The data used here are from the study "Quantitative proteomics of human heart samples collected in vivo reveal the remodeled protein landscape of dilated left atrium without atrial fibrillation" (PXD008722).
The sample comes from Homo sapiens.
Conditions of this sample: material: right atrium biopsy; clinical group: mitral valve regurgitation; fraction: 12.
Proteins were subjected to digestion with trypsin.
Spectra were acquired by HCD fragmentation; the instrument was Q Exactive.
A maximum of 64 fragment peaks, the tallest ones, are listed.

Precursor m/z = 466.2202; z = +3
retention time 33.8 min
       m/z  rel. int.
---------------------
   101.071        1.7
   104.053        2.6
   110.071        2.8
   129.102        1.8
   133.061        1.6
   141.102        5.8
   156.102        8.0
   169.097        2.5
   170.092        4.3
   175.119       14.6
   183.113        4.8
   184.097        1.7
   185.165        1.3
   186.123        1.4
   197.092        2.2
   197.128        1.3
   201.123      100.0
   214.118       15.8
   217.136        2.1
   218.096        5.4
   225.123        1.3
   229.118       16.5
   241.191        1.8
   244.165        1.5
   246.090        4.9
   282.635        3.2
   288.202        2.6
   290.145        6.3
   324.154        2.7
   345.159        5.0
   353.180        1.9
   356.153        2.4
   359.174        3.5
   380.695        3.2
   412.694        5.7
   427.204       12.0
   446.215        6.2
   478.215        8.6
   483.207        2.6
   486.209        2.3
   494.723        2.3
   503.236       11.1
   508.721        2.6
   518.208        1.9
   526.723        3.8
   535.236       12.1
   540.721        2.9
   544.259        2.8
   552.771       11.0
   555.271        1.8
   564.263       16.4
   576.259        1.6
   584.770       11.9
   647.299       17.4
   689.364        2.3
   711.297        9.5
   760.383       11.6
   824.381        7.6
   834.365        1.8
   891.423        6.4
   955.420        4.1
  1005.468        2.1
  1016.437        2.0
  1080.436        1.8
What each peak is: 175.12 y1 | 290.15 y2 | 427.20 y3 | 564.26 y4 | 282.64 y4 2+ | 711.30 y5 | 356.15 y5 2+ | 824.38 y6 | 412.69 y6 2+ | 955.42 y7 | 478.22 y7 2+ | 535.24 y8 2+ | 584.77 y9 2+ | 229.12 b2 | 647.30 y5-CH4SO | 324.15 y5-CH4SO 2+ | 760.38 y6-CH4SO | 380.70 y6-CH4SO 2+ | 891.42 y7-CH4SO | 446.22 y7-CH4SO 2+ | 1005.47 y8-CH4SO | 503.24 y8-CH4SO 2+ | 526.72 y8-NH3 2+ | 552.77 y9-CH4SO 2+ | 576.26 y9-NH3 2+ | 201.12 a2 | 186.12 int(VN-CO) | 214.12 int(VN) | 218.10 int(NM-CO) | 246.09 int(NM) | 345.16 int(VNM) | 359.17 int(NML) | 104.05 immonium M | 110.07 immonium H
What it could be:
* DIVNMLM(ox)HHDR (high)
Mods: oxidation on M7
Molecular formula: C57H93N19O18S2
Monoisotopic mass: 1395.6387 Da
Matched intensity: 82%
Bond coverage: 9 of 10
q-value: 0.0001
Neutral mass: 1395.639 Da